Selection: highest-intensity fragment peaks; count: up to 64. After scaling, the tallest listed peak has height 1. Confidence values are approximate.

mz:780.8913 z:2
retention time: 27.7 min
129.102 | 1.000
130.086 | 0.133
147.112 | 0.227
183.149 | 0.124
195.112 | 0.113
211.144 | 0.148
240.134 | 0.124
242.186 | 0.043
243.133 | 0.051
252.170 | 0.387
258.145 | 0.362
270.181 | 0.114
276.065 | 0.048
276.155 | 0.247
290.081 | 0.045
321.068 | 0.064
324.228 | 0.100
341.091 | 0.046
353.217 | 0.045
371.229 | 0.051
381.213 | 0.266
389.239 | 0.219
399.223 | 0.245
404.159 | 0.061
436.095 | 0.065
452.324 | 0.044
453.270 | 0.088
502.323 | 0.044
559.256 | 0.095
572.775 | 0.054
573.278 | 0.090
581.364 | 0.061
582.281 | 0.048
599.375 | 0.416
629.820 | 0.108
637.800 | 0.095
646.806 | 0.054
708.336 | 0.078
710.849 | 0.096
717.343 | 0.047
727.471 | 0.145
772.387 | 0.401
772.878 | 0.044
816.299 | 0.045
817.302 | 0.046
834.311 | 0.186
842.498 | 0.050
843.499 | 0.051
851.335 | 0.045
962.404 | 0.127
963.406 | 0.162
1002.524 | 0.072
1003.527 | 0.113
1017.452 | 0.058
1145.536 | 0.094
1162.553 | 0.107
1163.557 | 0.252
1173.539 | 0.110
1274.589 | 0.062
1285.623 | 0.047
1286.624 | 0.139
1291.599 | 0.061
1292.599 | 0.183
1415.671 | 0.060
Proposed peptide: (fo)-LKEC(cam)C(cam)DKPLLEK (0.90)
Molecular formula: C66H113N17O22S2 | Error: -0.5 ppm | Intensity explained: 69% | Backbone bonds with an ion: 10 of 11 | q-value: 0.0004 | Source protein: Albumin (ALB, P02769) | Protein's organism: Bos taurus
Ion assignments:
129.102 | 1.000 = y1-H2O+
130.086 | 0.133 = y1-NH3+
147.112 | 0.227 = y1+
183.149 | 0.124 = internal PL-CO
195.112 | 0.113 = unknown
211.144 | 0.148 = internal PL
240.134 | 0.124 = unknown
242.186 | 0.043 = a2+
243.133 | 0.051 = internal LE
252.170 | 0.387 = b2-H2O+
258.145 | 0.362 = y2-H2O+
270.181 | 0.114 = b2+
276.065 | 0.048 = internal C(cam)D
276.155 | 0.247 = y2+
290.081 | 0.045 = internal EC(cam)
321.068 | 0.064 = internal C(cam)C(cam)
324.228 | 0.100 = internal PLL
341.091 | 0.046 = unknown
353.217 | 0.045 = unknown
371.229 | 0.051 = a3+
381.213 | 0.266 = b3-H2O+
389.239 | 0.219 = y3+
399.223 | 0.245 = b3+
404.159 | 0.061 = internal C(cam)DK
436.095 | 0.065 = internal C(cam)C(cam)D
452.324 | 0.044 = internal KPLL
453.270 | 0.088 = internal PLLE
502.323 | 0.044 = y4+
559.256 | 0.095 = b4+
572.775 | 0.054 = y9-H2O++
573.278 | 0.090 = unknown
581.364 | 0.061 = y5-H2O+
582.281 | 0.048 = unknown
599.375 | 0.416 = y5+
629.820 | 0.108 = unknown
637.800 | 0.095 = unknown
646.806 | 0.054 = unknown
708.336 | 0.078 = unknown
710.849 | 0.096 = unknown
717.343 | 0.047 = unknown
727.471 | 0.145 = y6+
772.387 | 0.401 = unknown
772.878 | 0.044 = unknown
816.299 | 0.045 = b6-H2O+
817.302 | 0.046 = b6-H2O+ M+1
834.311 | 0.186 = b6+
842.498 | 0.050 = y7+
843.499 | 0.051 = y7+ M+1
851.335 | 0.045 = unknown
962.404 | 0.127 = b7+
963.406 | 0.162 = unknown
1002.524 | 0.072 = y8+
1003.527 | 0.113 = unknown
1017.452 | 0.058 = unknown
1145.536 | 0.094 = y9-NH3+
1162.553 | 0.107 = y9+
1163.557 | 0.252 = unknown
1173.539 | 0.110 = unknown
1274.589 | 0.062 = unknown
1285.623 | 0.047 = b10+
1286.624 | 0.139 = unknown
1291.599 | 0.061 = y10+
1292.599 | 0.183 = unknown
1415.671 | 0.060 = unknown

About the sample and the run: The sample was sourced from Mus musculus. Sample conditions: material: keratinocytes; genotype: Cre-inducible TurboID-MAP3K1 transgenic. The proteins had been digested by trypsin. Recorded with HCD fragmentation (instrument: Orbitrap Eclipse).